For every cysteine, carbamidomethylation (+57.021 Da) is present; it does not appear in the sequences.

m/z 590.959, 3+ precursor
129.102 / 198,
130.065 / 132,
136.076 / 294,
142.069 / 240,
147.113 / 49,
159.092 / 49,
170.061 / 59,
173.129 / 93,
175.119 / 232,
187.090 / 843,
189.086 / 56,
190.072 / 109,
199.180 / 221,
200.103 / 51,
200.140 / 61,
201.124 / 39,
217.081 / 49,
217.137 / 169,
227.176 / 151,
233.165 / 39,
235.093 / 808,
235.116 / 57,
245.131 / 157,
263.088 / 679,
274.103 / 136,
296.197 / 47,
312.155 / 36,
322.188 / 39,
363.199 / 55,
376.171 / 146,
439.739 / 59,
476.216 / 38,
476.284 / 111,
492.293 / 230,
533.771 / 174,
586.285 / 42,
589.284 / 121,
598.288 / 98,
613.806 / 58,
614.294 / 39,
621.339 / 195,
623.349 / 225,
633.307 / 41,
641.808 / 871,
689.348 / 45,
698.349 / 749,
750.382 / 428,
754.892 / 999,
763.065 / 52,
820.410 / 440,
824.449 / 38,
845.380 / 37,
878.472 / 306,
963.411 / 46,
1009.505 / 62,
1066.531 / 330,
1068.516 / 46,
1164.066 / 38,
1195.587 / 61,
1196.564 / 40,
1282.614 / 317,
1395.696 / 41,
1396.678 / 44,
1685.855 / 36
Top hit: MMLLSEGMKEEGLFR
Confidence: very strong
Mods: none
Formula: C76H127N19O23S3
Explained intensity: 72%
Cleavages seen: 13 of 14
Measured neutral mass: 1769.855 Da
Stretches of unproven order: G12-L13
Ions assigned: {"int LS-28": 173.129, "y1": 175.119, "int SE-28": 189.086, "int LL-28": 199.180, "int LS": 201.124, "int SE": 217.081, "int ML-28": 217.137, "int LL": 227.176, "a2": 235.093, "int ML": 245.131, "b2": 263.088, "int SEG": 274.103, "y2": 322.188, "b3": 376.171, "y7^2+": 439.739, "y4": 492.293, "y9^2+": 533.771, "y10-18^2+": 589.284, "y10^2+": 598.288, "y5": 621.339, "y11^2+": 641.808, "y12-18^2+": 689.348, "y12^2+": 698.349, "y6": 750.382, "y13^2+": 754.892, "y14^2+": 820.410, "y7": 878.472, "y8": 1009.505, "y9": 1066.531, "y10": 1195.587, "y11": 1282.614, "y12": 1395.696}

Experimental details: The origin of the sample is Homo sapiens. The peptide ions were fragmented by HCD.